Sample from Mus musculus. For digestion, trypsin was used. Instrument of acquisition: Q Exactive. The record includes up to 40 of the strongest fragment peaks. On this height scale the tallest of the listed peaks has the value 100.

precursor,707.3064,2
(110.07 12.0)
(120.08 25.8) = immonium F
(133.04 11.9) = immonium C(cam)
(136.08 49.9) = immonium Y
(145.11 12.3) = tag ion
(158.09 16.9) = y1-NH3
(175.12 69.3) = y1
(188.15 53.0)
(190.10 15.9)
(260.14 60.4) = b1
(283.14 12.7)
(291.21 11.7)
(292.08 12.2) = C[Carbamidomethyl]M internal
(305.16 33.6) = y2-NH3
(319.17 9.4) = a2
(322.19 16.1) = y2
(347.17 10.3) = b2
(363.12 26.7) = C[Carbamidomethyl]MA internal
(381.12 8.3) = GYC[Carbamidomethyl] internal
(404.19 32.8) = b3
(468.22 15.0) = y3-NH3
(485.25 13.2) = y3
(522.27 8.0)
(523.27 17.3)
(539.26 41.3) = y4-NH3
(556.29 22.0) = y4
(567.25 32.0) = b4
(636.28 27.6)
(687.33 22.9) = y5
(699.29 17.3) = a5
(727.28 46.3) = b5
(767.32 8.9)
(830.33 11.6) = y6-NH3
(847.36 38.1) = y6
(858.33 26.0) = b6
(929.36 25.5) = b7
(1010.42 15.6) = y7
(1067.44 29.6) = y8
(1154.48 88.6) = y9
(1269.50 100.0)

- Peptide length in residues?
  10 residues in total.

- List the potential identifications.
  {"[iTRAQ4plex]-DSGYC[Carbamidomethyl]MAYFR": "99%"}

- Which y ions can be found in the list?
  y1, y2, y3, y4, y5, y6, y7, y8 and y9.

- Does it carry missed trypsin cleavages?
  The peptide contains none.